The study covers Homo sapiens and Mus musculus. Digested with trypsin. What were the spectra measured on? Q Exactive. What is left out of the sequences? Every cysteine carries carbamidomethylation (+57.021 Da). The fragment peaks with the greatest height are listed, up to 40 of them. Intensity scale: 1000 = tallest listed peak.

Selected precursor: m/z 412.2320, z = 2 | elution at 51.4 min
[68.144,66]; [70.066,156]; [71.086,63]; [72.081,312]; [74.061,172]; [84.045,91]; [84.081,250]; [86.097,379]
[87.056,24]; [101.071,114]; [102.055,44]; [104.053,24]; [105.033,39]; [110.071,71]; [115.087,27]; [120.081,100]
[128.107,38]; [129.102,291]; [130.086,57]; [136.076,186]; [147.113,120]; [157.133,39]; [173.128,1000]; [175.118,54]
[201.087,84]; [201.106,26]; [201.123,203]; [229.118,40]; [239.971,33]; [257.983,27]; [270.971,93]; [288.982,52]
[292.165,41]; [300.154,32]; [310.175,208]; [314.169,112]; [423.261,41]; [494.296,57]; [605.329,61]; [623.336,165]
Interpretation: TVEALYK (confidence 99%)
Formula: C38H62N8O12
Share of listed intensity explained: 79%
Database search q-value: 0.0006
Measured neutral mass: 822.449 Da
Interpreted peaks:
imm V: 72.081
a1: 74.061
imm E-H2O: 84.045
imm K-NH3: 84.081
imm L/I: 86.097
imm E: 102.055
y1-H2O: 129.102
y1-NH3: 130.086
imm Y: 136.076
y1: 147.113
a2: 173.128
int. EA: 201.087
b2: 201.123
int. VE: 229.118
y2-H2O: 292.165
int. VEA: 300.154
y2: 310.175
int. EAL: 314.169
y3: 423.261
y4: 494.296
y5-H2O: 605.329
y5: 623.336